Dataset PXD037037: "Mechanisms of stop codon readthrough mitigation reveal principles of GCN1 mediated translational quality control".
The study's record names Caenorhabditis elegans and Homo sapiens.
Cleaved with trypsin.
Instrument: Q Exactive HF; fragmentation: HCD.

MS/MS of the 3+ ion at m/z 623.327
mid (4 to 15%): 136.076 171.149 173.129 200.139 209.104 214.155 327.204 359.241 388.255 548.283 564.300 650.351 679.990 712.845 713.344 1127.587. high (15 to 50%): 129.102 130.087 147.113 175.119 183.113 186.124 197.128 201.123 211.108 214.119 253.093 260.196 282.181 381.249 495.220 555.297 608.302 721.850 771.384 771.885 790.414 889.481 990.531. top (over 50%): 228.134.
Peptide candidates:
1) INVVEDAHTVELC[+57.0215]GALK 0.99
Modifications: carbamidomethylation on C13 | Formula: C80H134N22O27S | Share of listed intensity explained: 74% | Backbone bonds with an ion: 11 of 16 | From protein: Probable glycerol-3-phosphate dehydrogenase 2 (gpdh-2, P34517) | Residues: 232-248 | Taxon: Caenorhabditis elegans | Precursor neutral mass: 1866.959 Da | Stretches of unproven order: I1-N2, E5-A7, E11-L12, G14-A15
Ions assigned: y1-H2O (129.102), y1-NH3 (130.087), y1 (147.113), int(TV-CO) (173.129), int(TV-H2O) (183.113), int(NV-CO) (186.124), a2 (200.139), int(TV) (201.123), int(AH) (209.104), b2-NH3 (211.108), int(NV) (214.119), b2 (228.134), y2 (260.196), b3 (327.204), y4 (388.255), y5 (548.283), y10-H2O++ (555.297), y10++ (564.300), y13-H2O++ (712.845), y13-NH3++ (713.344), y13++ (721.850), y14++ (771.384), y14++ isotope (771.885), y7 (790.414), y8 (889.481), y9 (990.531), y10 (1127.587)